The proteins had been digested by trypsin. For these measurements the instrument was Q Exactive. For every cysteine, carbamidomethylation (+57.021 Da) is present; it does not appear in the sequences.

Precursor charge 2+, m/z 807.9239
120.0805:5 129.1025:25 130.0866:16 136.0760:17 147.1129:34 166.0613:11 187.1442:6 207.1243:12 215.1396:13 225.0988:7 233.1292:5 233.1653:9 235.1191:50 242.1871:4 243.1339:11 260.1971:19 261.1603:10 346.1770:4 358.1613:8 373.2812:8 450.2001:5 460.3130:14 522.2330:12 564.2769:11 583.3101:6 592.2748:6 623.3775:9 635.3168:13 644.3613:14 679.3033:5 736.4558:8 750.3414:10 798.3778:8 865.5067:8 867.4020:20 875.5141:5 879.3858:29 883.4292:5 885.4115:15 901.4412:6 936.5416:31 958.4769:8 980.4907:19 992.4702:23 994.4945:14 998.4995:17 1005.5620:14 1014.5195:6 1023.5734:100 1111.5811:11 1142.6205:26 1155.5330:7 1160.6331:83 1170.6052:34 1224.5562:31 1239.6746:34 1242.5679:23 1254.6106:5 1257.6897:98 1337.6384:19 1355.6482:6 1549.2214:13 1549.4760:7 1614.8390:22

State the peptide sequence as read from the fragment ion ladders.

The 2+ precursor at m/z 807.9239 corresponds to a neutral mass of 1613.833 Da.

y series, reading in from the C-terminus, initial value water plus a proton (19.018):
y1 147.1129: +128.0951 = K
y2 260.1971: +113.0842 = L/I
y3 373.2812: +113.0841 = L/I
y4 460.3130: +87.0318 = S
y5 623.3775: +163.0645 = Y
y6 736.4558: +113.0783 = L/I
y7 865.5067: +129.0509 = E
y8 936.5416: +71.0349 = A
y9 1023.5734: +87.0318 = S
y10 1160.6331: +137.0597 = H
y11 1257.6897: +97.0566 = P
Final y -> MH+: 357.15 = a gap, left open

The b ions, taken from the N-terminus, build up from a proton (1.007):
b2 243.1339: +242.1266 = maybe E + L/I, or K + N; order not shown
b3 358.1613: +115.0274 = D
b5 592.2748: +234.1135 = maybe A + Y, or F + S, or H + P; order not shown
b6 679.3033: +87.0285 = S
b7 750.3414: +71.0381 = A
b8 879.3858: +129.0444 = E
b9 992.4702: +113.0844 = L/I
b10 1155.5330: +163.0628 = Y
b11 1242.5679: +87.0349 = S
b12 1355.6482: +113.0803 = L/I
From the last b ion to the whole peptide (MH+ - H2O): 241.18 = maybe K + L/I; order not shown

Putting the steps together: {242.1266}DPHSAELYSLLK. This is not a full sequence. L stands for leucine or isoleucine, which have the same mass.

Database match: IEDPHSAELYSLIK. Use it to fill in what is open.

IE accounts for the 242.1266 gap (calc. 242.127).
Peptide mass: 1613.830 Da (calculated).

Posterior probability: 0.99
Fragment annotation: y1-H2O at 129.1025; y1-NH3 at 130.0866; imm. Y at 136.0760; y1 at 147.1129; int. PH-CO at 207.1243; a2 at 215.1396; int. HS at 225.0988; int. PH at 235.1191; y2-H2O at 242.1871; b2 at 243.1339; y2 at 260.1971; b3 at 358.1613; y3 at 373.2812; y4 at 460.3130; int. PHSAE at 522.2330; a5 at 564.2769; b5 at 592.2748; y5 at 623.3775; int. PHSAEL at 635.3168; b6 at 679.3033; y6 at 736.4558; b7 at 750.3414; y7 at 865.5067; b8 at 879.3858; y8 at 936.5416; b9 at 992.4702; y9-H2O at 1005.5620; y9 at 1023.5734; y10-H2O at 1142.6205; b10 at 1155.5330; y10 at 1160.6331; b11-H2O at 1224.5562; y11-H2O at 1239.6746; b11 at 1242.5679; y11 at 1257.6897; b12-H2O at 1337.6384; b12 at 1355.6482; prec at 1614.8390